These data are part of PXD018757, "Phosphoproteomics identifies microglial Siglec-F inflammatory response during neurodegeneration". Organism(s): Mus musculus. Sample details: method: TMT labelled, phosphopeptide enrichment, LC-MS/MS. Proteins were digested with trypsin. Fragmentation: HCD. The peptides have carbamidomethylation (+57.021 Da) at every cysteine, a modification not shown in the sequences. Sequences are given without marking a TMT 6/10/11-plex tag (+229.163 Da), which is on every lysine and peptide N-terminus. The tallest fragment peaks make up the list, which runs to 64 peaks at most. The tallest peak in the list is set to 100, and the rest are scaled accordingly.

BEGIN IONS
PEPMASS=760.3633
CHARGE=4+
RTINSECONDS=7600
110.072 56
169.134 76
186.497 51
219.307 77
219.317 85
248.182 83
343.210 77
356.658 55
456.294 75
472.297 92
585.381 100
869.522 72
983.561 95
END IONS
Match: unidentified